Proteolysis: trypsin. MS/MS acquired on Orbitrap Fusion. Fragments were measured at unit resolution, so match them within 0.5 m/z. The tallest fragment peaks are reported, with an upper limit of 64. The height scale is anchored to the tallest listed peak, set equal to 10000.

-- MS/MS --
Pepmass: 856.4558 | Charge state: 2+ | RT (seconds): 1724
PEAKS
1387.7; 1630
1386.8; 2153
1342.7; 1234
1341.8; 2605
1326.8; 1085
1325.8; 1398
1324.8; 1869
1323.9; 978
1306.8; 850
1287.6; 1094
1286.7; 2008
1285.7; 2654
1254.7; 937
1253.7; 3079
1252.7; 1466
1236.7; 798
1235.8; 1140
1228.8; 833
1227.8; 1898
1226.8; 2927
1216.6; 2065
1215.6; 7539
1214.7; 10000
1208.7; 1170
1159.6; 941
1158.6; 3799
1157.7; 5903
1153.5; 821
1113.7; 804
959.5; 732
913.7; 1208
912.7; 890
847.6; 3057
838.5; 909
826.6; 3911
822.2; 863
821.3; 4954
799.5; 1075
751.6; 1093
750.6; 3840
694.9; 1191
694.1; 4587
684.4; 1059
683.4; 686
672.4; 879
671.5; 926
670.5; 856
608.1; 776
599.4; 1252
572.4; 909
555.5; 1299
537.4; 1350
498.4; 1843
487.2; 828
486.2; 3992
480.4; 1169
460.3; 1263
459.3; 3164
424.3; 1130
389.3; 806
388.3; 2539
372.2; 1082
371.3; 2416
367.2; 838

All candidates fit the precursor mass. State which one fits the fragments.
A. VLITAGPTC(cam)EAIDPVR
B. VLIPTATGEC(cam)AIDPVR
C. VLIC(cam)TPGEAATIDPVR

A

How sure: confident, 99%
Labelled peaks:
m/z 371.3: y3
m/z 480.4: b5-H2O or y8 2+
m/z 486.2: y4
m/z 487.2: y4 M+1
m/z 498.4: b5
m/z 537.4: b6-H2O
m/z 555.5: b6
m/z 599.4: y5
m/z 608.1: y11 2+
m/z 670.5: y6
m/z 694.1: y13 2+
m/z 750.6: y14 2+
m/z 799.5: y7
m/z 847.6: precursor-H2O 2+
m/z 913.7: b9
m/z 959.5: y8
m/z 1113.7: b11
m/z 1157.7: y10
m/z 1158.6: y10 M+1
m/z 1208.7: b12-H2O
m/z 1214.7: y11
m/z 1215.6: y11 M+1
m/z 1226.8: b12
m/z 1227.8: b12 M+1
m/z 1285.7: y12
m/z 1286.7: y12 M+1
m/z 1341.8: b13
m/z 1342.7: b13 M+1
m/z 1386.8: y13
m/z 1387.7: y13 M+1